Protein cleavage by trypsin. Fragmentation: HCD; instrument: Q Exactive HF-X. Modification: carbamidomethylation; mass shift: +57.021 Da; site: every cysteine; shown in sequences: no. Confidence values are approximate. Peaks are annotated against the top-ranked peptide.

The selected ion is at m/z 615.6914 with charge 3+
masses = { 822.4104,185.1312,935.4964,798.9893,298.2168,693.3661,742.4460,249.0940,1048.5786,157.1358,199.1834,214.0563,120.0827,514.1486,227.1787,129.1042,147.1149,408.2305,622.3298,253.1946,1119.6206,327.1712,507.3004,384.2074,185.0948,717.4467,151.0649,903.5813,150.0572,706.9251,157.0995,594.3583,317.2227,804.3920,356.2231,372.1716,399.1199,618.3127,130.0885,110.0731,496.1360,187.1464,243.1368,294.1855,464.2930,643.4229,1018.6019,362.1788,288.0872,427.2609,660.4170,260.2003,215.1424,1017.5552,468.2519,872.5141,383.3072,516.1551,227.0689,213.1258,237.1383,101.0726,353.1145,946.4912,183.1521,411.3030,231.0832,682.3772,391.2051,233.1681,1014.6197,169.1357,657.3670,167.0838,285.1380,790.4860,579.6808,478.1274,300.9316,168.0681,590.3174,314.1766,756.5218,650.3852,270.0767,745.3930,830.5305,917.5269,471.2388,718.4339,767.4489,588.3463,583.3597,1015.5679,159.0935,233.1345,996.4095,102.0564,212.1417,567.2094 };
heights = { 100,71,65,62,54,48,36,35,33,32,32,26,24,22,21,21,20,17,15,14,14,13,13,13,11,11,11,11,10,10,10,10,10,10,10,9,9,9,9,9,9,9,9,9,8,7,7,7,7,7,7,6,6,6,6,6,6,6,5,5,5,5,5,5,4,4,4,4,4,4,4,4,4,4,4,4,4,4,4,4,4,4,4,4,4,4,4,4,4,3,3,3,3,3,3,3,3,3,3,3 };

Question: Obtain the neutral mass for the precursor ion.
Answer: The expression (m/z − 1.00728) × 3 evaluates to 1844.052 Da.

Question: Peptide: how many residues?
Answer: The peptide has 17 residues.

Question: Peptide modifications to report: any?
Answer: Affirmative: oxidation on M2.

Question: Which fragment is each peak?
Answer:
  147.1149 y(1)
  260.2003 y(2)
  317.2227 y(3)
  464.2930 y(4)
  660.4170 y(6)
  830.5305 y(8)
  1014.6197 y(10)
  650.3852 y(12)(2+)
  706.9251 y(13)(2+)
  742.4460 y(14)(2+)
  798.9893 y(15)(2+)
  872.5141 y(16)(2+)
  249.0940 b(2)
  362.1788 b(3)
  129.1042 y(1)-H2O
  130.0885 y(1)-NH3
  185.0948 b(2)-CH4SO
  231.0832 b(2)-H2O
  767.4489 b(7)-CH4SO
  682.3772 b(13)-H2O(2+)
  594.3583 parent-CH4SO(3+)
  102.0564 imm(E)
  120.0827 imm(F)

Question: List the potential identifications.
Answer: TM(ox)IALREPSLGPVFGLK - 99%

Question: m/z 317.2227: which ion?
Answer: The peak at m/z 317.2227 comes from y(3), that is, the last 3 residues (GLK), charge 1+.

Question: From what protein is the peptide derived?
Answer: Formate--tetrahydrofolate ligase (fhs, A0A2X0RNJ5, Brochothrix thermosphacta), residues 91 to 107.

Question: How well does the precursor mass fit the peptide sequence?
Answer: The error is +15.9 ppm relative to the theoretical m/z of 615.6816.

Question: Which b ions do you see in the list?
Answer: b2 and b3.